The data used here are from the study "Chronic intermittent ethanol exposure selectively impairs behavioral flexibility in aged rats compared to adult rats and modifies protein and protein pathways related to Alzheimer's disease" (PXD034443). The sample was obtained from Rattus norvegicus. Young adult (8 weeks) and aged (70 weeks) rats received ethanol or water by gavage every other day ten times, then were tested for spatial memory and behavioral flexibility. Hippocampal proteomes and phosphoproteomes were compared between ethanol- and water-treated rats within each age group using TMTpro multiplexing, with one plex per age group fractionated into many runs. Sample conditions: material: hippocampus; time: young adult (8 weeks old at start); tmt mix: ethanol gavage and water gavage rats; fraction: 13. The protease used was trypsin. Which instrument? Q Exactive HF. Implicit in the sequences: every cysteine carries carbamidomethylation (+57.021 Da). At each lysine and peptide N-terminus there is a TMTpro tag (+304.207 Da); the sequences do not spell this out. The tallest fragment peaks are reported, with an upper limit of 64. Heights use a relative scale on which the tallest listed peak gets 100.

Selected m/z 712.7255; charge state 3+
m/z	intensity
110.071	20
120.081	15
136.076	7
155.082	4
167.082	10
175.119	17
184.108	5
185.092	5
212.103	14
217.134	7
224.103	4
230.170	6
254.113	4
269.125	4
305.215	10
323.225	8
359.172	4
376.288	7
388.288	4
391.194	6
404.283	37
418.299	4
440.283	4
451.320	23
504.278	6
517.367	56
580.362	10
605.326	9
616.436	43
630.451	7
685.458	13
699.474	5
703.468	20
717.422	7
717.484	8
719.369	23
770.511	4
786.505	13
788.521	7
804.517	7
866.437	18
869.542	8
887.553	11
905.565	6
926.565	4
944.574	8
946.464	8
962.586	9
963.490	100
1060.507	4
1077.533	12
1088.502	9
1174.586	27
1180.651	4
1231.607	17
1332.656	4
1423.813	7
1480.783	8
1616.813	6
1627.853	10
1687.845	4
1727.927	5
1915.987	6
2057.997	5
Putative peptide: VIVSTTGPNPFNTLTDR
Assignment confidence: near certain, 99%
Alternative assignments: n/a
Modifications: only the fixed ones
Formula: C88[13C]7H155N23[15N]2O30
Mass error: -0.0 ppm
Share of listed intensity explained: 70%
Backbone bonds with an ion: 15 of 16
Source protein: Alpha-adducin (Add1, Q63028)
Taxon: Rattus norvegicus
Observed mass: 2135.155 Da
Termini: one end was not made by the enzyme
Fragment ions:
mz,ion
120.081,imm(F)
155.082,int GP
175.119,y1
184.108,int PN-CO
212.103,int PN
269.125,int GPN
305.215,cleaved tag
359.172,int NPF
376.288,a1
391.194,y3
404.283,b1
504.278,y4
517.367,b2
605.326,y5
616.436,b3
685.458,b4-H2O
703.468,b4
719.369,y6
786.505,b5-H2O
804.517,b5
866.437,y7
887.553,b6-H2O
905.565,b6
944.574,b7-H2O
946.464,y8-NH3
962.586,b7
963.490,y8
1060.507,y9-NH3
1077.533,y9
1174.586,y10
1231.607,y11
1332.656,y12